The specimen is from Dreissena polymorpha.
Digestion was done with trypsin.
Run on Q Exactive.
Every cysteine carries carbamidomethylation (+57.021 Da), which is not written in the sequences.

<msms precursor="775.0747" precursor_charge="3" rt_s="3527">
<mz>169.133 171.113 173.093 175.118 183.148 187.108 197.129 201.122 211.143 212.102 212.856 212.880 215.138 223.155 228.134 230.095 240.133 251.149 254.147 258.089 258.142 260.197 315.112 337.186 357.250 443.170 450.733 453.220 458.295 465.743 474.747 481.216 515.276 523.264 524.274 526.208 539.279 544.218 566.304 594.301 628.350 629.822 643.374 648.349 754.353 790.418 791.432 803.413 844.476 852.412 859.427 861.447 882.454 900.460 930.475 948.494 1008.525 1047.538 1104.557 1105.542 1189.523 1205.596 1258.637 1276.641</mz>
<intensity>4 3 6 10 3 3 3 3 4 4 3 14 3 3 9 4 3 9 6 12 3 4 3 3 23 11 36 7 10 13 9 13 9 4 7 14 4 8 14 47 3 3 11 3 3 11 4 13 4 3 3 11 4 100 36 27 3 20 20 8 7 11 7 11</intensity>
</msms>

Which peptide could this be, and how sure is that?
AAGGSHIPVASVATGFPCGQTPLK
Match confidence: very likely

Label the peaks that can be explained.
260.197 [y2]; 357.250 [y3]; 458.295 [y4]; 643.374 [y6]; 803.413 [y7]; 900.460 [y8]; 450.733 [y8++]; 1104.557 [y10]; 1205.596 [y11]; 481.216 [b6]; 594.301 [b7]; 790.418 [b9]; 861.447 [b10]; 948.494 [b11]; 474.747 [b11++]; 1047.538 [b12]; 524.274 [b12++]; 1276.641 [b15]; 882.454 [y8-H2O]; 930.475 [b11-H2O]; 465.743 [b11-H2O++]; 515.276 [b12-H2O++]; 1258.637 [b15-H2O]; 629.822 [b15-H2O++]; 453.220 [a6]; 566.304 [a7]; 169.133 [internal-PV-CO]; 171.113 [internal-VA]; 173.093 [internal-AT]; 183.148 [internal-IP-CO]; 187.108 [internal-SV]; 197.129 [internal-PV]; 211.143 [internal-IP]; 223.155 [internal-HI-CO]; 230.095 [internal-PC-CO]; 240.133 [internal-VAS-H2O]; 251.149 [internal-HI]; 258.089 [internal-PC]; 258.142 [internal-VAS]; 315.112 [internal-PCG]; 443.170 [internal-PCGQ]; 544.218 [internal-PCGQT]

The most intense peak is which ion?
It is y8 at m/z 900.460: the last 8 residues (PCGQTPLK), charge 1+.

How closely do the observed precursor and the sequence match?
Compared with the calculated m/z (775.0670), the error amounts to +10.0 ppm.

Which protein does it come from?
Deoxyribose-phosphate aldolase (DPMN_040983, A0A9D4HVP5), residues 115 to 138.

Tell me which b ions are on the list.
b6, b7, b9, b10, b11, b12 and b15.